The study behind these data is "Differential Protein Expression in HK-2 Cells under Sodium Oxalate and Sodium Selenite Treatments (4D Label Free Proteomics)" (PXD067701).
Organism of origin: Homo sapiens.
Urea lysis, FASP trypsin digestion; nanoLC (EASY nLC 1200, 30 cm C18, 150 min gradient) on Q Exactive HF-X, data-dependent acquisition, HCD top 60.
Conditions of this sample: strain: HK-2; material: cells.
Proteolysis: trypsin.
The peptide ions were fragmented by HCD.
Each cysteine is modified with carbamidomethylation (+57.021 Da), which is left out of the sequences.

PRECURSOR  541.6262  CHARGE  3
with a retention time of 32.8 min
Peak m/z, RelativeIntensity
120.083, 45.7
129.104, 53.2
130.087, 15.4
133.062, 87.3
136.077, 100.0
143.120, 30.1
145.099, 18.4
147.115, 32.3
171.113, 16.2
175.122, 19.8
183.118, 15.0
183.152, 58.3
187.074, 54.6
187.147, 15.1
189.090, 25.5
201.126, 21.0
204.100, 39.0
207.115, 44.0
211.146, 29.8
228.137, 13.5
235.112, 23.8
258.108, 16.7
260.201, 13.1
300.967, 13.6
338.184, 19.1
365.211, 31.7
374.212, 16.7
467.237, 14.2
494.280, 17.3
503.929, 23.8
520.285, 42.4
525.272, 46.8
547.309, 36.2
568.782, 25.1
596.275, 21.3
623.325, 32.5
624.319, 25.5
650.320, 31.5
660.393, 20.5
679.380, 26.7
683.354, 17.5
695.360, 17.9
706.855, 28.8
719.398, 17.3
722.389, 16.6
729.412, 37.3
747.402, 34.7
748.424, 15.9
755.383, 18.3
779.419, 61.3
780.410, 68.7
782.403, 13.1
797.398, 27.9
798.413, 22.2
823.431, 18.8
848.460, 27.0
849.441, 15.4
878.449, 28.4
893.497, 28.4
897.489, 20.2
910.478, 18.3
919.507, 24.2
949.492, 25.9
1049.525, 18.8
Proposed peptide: LPIYSPEKVEEYR [near certain]
Elemental formula: C75H115N17O23; Share of listed intensity explained: 26%; Protein: Unconventional myosin-Ib (MYO1B, O43795); Taxon: Homo sapiens
Peak annotations:
136.08 Y immonium
175.12 y1+
183.15 a2+
211.15 b2+
338.18 y2+
374.21 PIY internal
503.93 y12+++
525.27 y8++
568.78 y9++
596.28 y4+
650.32 y10++
706.86 y11++
755.38 y12++
782.40 b7-H2O+
823.43 y6+
1049.53 y8+